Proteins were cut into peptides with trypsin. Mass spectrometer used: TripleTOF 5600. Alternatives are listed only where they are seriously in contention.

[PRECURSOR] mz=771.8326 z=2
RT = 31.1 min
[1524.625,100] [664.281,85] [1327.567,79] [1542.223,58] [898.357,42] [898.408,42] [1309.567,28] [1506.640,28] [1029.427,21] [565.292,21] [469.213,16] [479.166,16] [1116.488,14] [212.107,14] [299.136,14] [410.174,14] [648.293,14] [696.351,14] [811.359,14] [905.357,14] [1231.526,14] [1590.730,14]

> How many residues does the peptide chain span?
The peptide is 14 residues long.

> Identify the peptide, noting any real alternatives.
QSPNSMSDMAAFEK (prob. 99%)

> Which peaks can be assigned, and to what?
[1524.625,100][?] [664.281,85][y12(2+)] [1327.567,79][y12] [1542.223,58][?] [898.357,42][?] [898.408,42][y8] [1309.567,28][y12-H2O] [1506.640,28][?] [1029.427,21][y9] [565.292,21][y5] [469.213,16][?] [479.166,16][?] [1116.488,14][y10] [212.107,14][?] [299.136,14][SPN internal] [410.174,14][b4-NH3] [648.293,14][?] [696.351,14][y6] [811.359,14][y7] [905.357,14][?] [1231.526,14][?] [1590.730,14][?]

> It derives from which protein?
Ubiquinol oxidase subunit 2 (cyoA, A0A9Q6Z9G2, Escherichia coli), residues 240 to 253.

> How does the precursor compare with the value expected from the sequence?
Calc. m/z 771.8318, error +1.0 ppm.

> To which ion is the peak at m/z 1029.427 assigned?
At m/z 1029.427 the ion is y9, which denotes the last 9 residues (MSDMAAFEK), charge 1+.

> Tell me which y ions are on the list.
y5, y6, y7, y8, y9, y10 and y12.